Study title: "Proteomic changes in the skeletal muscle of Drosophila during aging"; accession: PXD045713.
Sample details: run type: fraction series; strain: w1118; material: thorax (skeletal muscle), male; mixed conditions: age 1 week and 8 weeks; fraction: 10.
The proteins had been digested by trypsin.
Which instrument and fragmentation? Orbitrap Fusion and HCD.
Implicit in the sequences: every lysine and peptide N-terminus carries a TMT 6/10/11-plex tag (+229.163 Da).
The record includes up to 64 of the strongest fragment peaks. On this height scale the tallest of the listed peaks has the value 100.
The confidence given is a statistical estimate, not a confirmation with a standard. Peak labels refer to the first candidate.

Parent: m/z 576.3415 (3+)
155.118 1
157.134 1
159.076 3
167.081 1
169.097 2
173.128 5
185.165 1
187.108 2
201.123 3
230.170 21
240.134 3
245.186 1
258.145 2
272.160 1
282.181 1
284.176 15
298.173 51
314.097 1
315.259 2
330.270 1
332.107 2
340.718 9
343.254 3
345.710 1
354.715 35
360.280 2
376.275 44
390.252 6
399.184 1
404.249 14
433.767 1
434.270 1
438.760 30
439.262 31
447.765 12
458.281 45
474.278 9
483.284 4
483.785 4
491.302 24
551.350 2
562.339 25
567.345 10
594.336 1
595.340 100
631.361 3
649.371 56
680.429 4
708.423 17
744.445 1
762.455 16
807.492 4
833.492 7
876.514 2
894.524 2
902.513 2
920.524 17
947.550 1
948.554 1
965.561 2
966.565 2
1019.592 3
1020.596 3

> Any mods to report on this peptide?
No, none to report.

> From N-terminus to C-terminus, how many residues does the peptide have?
Residue count: 12.

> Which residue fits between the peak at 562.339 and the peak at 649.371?
It works out to 87.032, which fits serine (S) (residue mass 87.032).

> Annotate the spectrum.
159.076 is int(SA) | 169.097 is int(VS-18) | 173.128 is int(LS-28) | 187.108 is int(VS) | 201.123 is int(LS) | 230.170 is whole tag | 240.134 is int(VSA-18) | 258.145 is int(VSA) | 272.160 is int(SAL) | 298.173 is b3(2+) | 315.259 is a1 | 343.254 is b1 | 345.710 is b4-18(2+) | 354.715 is b4(2+) | 376.275 is y1 | 404.249 is b5(2+) | 438.760 is b6-18(2+) | 439.262 is b6-18(2+) iso1 | 447.765 is b6(2+) | 458.281 is b2 | 474.278 is y2-17 | 483.284 is b7(2+) | 483.785 is b7(2+) iso1 | 491.302 is y2 | 562.339 is y3 | 567.345 is a3 | 595.340 is b3 | 631.361 is y4-18 | 649.371 is y4 | 680.429 is a4 | 708.423 is b4 | 744.445 is y5-18 | 762.455 is y5 | 807.492 is b5 | 833.492 is y6 | 876.514 is b6-18 | 894.524 is b6 | 902.513 is y7-18 | 920.524 is y7 | 947.550 is b7-18 | 948.554 is b7-18 iso1 | 965.561 is b7 | 966.565 is b7 iso1 | 1019.592 is y8 | 1020.596 is y8 iso1

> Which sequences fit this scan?
LDHLVSALSADK
ID confidence: 0.99

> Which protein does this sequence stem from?
Crossveinless d (cv-d, Q9VF24), residues 1203 to 1214.

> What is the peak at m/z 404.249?
Peak at m/z 404.249, assigned b5(2+): the first 5 residues (LDHLV), charge 2+.

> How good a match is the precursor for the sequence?
Compared with the calculated m/z (576.3416), the error amounts to -0.2 ppm.

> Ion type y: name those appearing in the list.
y1, y2, y3, y4, y5, y6, y7 and y8.